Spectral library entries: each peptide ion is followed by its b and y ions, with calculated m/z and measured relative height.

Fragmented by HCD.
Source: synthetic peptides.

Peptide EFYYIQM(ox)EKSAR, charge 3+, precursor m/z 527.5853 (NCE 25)
m/z 277.118 (I=10) = b2
m/z 333.188 (I=3) = y3
m/z 369.184 (I=6) = y6++
m/z 433.213 (I=35) = y7++
m/z 440.182 (I=2) = b3
m/z 461.283 (I=2) = y4
m/z 489.755 (I=90) = y8++
m/z 571.287 (I=100) = y9++
m/z 590.326 (I=2) = y5
m/z 652.819 (I=64) = y10++
m/z 726.353 (I=3) = y11++
m/z 737.361 (I=4) = y6
m/z 865.420 (I=3) = y7
m/z 978.504 (I=1) = y8

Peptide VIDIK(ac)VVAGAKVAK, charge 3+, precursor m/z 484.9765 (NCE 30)
m/z 147.113 (I=24) = y1
m/z 213.160 (I=42) = b2
m/z 218.150 (I=13) = y2
m/z 306.192 (I=3) = b5++
m/z 317.218 (I=8) = y3
m/z 322.708 (I=7) = y7++
m/z 328.187 (I=20) = b3
m/z 355.726 (I=2) = b6++
m/z 372.242 (I=4) = y8++
m/z 441.271 (I=4) = b4
m/z 445.313 (I=9) = y4
m/z 506.829 (I=58) = y10++
m/z 563.371 (I=24) = y11++
m/z 573.372 (I=43) = y6
m/z 611.376 (I=15) = b5
m/z 620.885 (I=100) = y12++
m/z 644.409 (I=80) = y7
m/z 677.427 (I=33) = y13++
m/z 710.445 (I=11) = b6
m/z 743.477 (I=95) = y8
m/z 842.546 (I=69) = y9
m/z 1012.651 (I=23) = y10

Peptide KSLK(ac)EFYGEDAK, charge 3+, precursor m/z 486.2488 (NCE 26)
m/z 147.113 (I=5) = y1
m/z 216.134 (I=1) = b2
m/z 218.150 (I=17) = y2
m/z 250.166 (I=3) = b4++
m/z 260.124 (I=2) = y5++
m/z 314.687 (I=9) = b5++
m/z 329.218 (I=3) = b3
m/z 333.177 (I=8) = y3
m/z 341.656 (I=11) = y6++
m/z 388.221 (I=3) = b6++
m/z 415.190 (I=3) = y7++
m/z 462.219 (I=6) = y4
m/z 499.324 (I=18) = b4
m/z 519.241 (I=100) = y5
m/z 564.764 (I=1) = y9++
m/z 628.366 (I=60) = b5
m/z 682.304 (I=64) = y6
m/z 775.435 (I=42) = b6
m/z 829.373 (I=11) = y7
m/z 938.498 (I=2) = b7
m/z 958.415 (I=2) = y8

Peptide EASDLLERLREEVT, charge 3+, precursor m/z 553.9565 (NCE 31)
m/z 120.066 (I=46) = y1
m/z 201.087 (I=4) = b2
m/z 219.134 (I=2) = y2
m/z 451.756 (I=7) = y7++
m/z 516.278 (I=14) = y8++
m/z 572.820 (I=47) = y9++
m/z 629.362 (I=49) = y10++
m/z 686.875 (I=40) = y11++
m/z 721.368 (I=11) = b12++
m/z 730.391 (I=100) = y12++
m/z 765.910 (I=14) = y13++
m/z 770.902 (I=6) = b13++

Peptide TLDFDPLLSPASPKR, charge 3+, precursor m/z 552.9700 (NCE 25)
m/z 175.119 (I=1) = y1
m/z 215.139 (I=32) = b2
m/z 328.198 (I=8) = y6++
m/z 330.166 (I=15) = b3
m/z 371.714 (I=6) = y7++
m/z 400.267 (I=2) = y3
m/z 428.256 (I=2) = y8++
m/z 477.234 (I=1) = b4
m/z 487.299 (I=2) = y4
m/z 533.324 (I=58) = y10++
m/z 558.336 (I=1) = y5
m/z 590.838 (I=17) = y11++
m/z 592.261 (I=4) = b5
m/z 655.389 (I=17) = y6
m/z 664.372 (I=21) = y12++
m/z 721.886 (I=100) = y13++
m/z 742.421 (I=15) = y7
m/z 778.428 (I=3) = y14++
m/z 802.398 (I=3) = b7
m/z 855.505 (I=5) = y8
m/z 1065.641 (I=2) = y10

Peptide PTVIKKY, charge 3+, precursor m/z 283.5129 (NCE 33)
m/z 182.081 (I=14) = y1
m/z 199.108 (I=43) = b2
m/z 270.181 (I=1) = b5++
m/z 276.181 (I=2) = y4++
m/z 298.176 (I=10) = b3
m/z 310.176 (I=100) = y2
m/z 325.715 (I=3) = y5++
m/z 376.239 (I=2) = y6++
m/z 438.271 (I=34) = y3
m/z 551.355 (I=12) = y4
m/z 650.424 (I=2) = y5

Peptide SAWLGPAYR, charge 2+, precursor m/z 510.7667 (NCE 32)
m/z 159.076 (I=7) = b2
m/z 175.119 (I=5) = y1
m/z 338.182 (I=1) = y2
m/z 345.156 (I=23) = b3
m/z 409.219 (I=2) = y3
m/z 458.240 (I=3) = b4
m/z 506.272 (I=22) = y4
m/z 563.294 (I=100) = y5
m/z 676.378 (I=50) = y6
m/z 862.457 (I=12) = y7

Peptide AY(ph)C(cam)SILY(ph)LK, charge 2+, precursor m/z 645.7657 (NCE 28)
m/z 147.113 (I=20) = y1
m/z 260.197 (I=30) = y2
m/z 315.074 (I=100) = b2
m/z 475.105 (I=26) = b3
m/z 488.732 (I=7) = y7++
m/z 503.227 (I=48) = y3
m/z 562.137 (I=18) = b4
m/z 616.311 (I=85) = y4
m/z 675.221 (I=5) = b5
m/z 729.395 (I=45) = y5
m/z 788.305 (I=6) = b6
m/z 816.427 (I=92) = y6
m/z 976.457 (I=67) = y7

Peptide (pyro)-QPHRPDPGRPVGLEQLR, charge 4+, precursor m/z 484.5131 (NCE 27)
m/z 175.119 (I=3) = y1
m/z 209.092 (I=4) = b2
m/z 251.630 (I=10) = b4++
m/z 288.203 (I=2) = y2
m/z 346.151 (I=13) = b3
m/z 357.670 (I=70) = b6++
m/z 407.907 (I=3) = y11+++
m/z 416.262 (I=4) = y3
m/z 464.249 (I=1) = b13+++
m/z 478.600 (I=6) = y13+++
m/z 502.252 (I=8) = b4
m/z 507.264 (I=3) = b14+++
m/z 530.634 (I=33) = y14+++
m/z 545.304 (I=5) = y4
m/z 562.830 (I=2) = y10++
m/z 576.320 (I=57) = y15+++
m/z 611.357 (I=100) = y11++
m/z 639.329 (I=5) = b12++
m/z 668.870 (I=2) = y12++
m/z 695.871 (I=2) = b13++
m/z 714.332 (I=3) = b6
m/z 715.410 (I=1) = y6
m/z 717.397 (I=11) = y13++
m/z 760.392 (I=2) = b14++
m/z 868.406 (I=3) = b8
m/z 911.531 (I=2) = y8

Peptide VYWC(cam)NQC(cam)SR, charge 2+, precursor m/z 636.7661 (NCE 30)
m/z 175.119 (I=14) = y1
m/z 263.139 (I=21) = b2
m/z 422.182 (I=5) = y3
m/z 505.700 (I=25) = y7++
m/z 550.240 (I=12) = y4
m/z 587.232 (I=6) = y8++
m/z 664.283 (I=39) = y5
m/z 824.314 (I=82) = y6
m/z 1010.393 (I=100) = y7
m/z 1011.381 (I=21) = b7
m/z 1173.456 (I=7) = y8